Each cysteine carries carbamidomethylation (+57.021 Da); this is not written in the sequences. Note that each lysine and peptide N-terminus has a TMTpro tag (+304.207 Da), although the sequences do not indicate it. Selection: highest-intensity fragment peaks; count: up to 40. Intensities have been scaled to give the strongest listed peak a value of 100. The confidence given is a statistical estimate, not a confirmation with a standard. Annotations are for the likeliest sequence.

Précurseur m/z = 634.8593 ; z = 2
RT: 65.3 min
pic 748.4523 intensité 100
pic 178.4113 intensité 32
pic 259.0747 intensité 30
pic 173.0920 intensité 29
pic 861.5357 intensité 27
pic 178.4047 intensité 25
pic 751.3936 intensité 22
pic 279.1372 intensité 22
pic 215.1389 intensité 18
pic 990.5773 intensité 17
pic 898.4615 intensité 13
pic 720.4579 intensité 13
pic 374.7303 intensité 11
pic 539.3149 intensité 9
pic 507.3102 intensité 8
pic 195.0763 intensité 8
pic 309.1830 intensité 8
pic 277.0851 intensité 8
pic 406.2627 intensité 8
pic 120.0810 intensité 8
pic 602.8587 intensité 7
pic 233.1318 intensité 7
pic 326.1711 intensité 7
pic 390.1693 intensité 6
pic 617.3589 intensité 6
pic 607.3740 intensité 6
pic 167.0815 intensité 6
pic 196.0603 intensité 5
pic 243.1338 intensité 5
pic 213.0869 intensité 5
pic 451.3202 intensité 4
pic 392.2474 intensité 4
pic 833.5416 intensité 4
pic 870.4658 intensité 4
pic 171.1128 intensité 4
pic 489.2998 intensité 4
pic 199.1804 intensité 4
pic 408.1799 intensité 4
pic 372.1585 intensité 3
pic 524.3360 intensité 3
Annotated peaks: y2-CH4SO (215.1389), internal IE (243.1338), internal EM[+15.9949]-H2O (259.0747), internal EM[+15.9949] (277.0851), y2 (279.1372), y3-H2O (390.1693), b1 (406.2627), y3 (408.1799), b2-H2O (489.2998), b2 (507.3102), parent-CH4SO++ (602.8587), a3 (607.3740), b3-H2O (617.3589), a4 (720.4579), b4 (748.4523), a5 (833.5416), b5 (861.5357), b6 (990.5773)
Likeliest peptide: TTQLIEM[+15.9949]L
Conf.: 0.99
Competing matches: -
Modified residues: oxidation on M7; Chemical formula: C49[13C]7H98N10[15N]2O18S; Calculated mass: 1267.7018 Da; Matched intensity: 57%; Backbone bonds with an ion: 5 of 7; From protein: RNA cytosine C(5)-methyltransferase NSUN2 (NSUN2, Q08J23); Protein's organism: Homo sapiens; Peptide ends: one end was not made by the enzyme; Order not shown by the fragments: Q3-L4, M7-L8

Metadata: Derived from Homo sapiens. Sample details: strain: HCT116; material: cell lysate; extract: soluble fraction after 48-58 °C heat gradient; multiplexed treatments: water control, O-acetyl-ADP-ribose, ADP-ribose, nicotinamide, NAD, AMP (1 mM each). Protein digestion was performed with trypsin. Spectra were acquired by HCD fragmentation; the instrument was Orbitrap Fusion Lumos.